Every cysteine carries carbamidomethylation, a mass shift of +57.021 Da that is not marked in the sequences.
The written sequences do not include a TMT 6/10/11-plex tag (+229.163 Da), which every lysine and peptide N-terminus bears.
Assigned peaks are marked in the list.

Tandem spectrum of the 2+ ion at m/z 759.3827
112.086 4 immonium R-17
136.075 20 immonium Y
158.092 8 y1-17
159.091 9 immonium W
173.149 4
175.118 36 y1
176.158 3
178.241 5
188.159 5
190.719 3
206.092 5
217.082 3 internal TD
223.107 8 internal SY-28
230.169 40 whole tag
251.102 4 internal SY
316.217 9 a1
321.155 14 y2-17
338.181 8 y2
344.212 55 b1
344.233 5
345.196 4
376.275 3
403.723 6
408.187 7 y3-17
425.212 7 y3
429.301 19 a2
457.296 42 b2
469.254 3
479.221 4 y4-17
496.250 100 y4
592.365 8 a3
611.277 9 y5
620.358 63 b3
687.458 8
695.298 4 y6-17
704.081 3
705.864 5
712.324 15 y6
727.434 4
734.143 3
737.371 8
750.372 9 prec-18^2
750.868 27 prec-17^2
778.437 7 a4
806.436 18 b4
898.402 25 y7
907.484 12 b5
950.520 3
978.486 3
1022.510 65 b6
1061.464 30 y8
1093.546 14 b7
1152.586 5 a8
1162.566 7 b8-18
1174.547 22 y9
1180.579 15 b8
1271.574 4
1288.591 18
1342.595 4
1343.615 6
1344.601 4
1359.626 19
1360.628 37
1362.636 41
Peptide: NLYWTDASYR, 0.99
PTMs: only the fixed ones; Chemical formula: C67[13C]4H101N16[15N]O20; Theoretical neutral mass: 1516.7513 Da; Intensity explained: 78%; Protein: EGF-like domain-containing protein (LRP2, A0ABI8A380)

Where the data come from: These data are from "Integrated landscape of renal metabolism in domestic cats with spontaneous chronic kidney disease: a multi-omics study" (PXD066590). The sample derives from Felis catus. Sample details: material: kidney cortex. Enzyme: trypsin. The data come from Orbitrap Fusion Lumos.